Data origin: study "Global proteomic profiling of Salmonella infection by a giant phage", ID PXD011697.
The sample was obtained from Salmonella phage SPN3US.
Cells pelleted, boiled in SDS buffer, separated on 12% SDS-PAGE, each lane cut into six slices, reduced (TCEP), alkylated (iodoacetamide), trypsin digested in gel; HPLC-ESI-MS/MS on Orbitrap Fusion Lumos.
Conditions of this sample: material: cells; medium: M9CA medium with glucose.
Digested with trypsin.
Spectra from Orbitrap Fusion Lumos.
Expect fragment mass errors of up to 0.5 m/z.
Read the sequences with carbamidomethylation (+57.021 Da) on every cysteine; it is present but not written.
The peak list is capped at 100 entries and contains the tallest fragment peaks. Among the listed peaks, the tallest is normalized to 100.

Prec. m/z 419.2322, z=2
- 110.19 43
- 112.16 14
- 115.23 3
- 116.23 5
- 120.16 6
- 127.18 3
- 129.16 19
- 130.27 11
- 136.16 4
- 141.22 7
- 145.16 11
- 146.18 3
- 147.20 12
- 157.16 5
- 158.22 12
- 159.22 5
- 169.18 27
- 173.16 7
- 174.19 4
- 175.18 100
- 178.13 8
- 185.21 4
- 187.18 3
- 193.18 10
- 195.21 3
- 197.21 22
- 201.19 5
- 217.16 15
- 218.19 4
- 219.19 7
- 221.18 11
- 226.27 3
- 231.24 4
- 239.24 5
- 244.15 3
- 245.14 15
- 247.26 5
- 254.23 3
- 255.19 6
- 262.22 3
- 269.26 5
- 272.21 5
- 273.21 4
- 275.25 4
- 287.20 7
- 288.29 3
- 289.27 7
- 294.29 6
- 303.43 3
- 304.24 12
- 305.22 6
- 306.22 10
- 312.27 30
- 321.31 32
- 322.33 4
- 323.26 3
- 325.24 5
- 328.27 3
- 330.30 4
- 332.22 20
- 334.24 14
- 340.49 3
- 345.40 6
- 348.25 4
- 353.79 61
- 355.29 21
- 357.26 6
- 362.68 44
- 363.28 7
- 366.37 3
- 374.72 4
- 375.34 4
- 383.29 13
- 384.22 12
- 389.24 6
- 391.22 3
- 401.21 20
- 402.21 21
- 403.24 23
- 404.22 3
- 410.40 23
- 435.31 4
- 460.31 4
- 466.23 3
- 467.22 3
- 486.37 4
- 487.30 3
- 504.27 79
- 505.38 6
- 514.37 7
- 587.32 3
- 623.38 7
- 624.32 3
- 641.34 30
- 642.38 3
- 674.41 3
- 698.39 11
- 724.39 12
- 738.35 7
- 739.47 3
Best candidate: (+26.02)-IGHTVER (moderate)
Explained peaks:
ion	m/z
immonium H	110.19
a1	112.16
y1-18	157.16
y1-17	158.22
a2	169.18
y1	175.18
b2	197.21
y2-17	287.20
y2	304.24
a3	306.22
y5^2	321.31
b6^2	332.22
b3	334.24
y3	403.24
y3 iso1	404.22
p-18^2	410.40
b4	435.31
y4	504.27
y4 iso1	505.38
y5-18	623.38
y5	641.34
y5 iso1	642.38
y6	698.39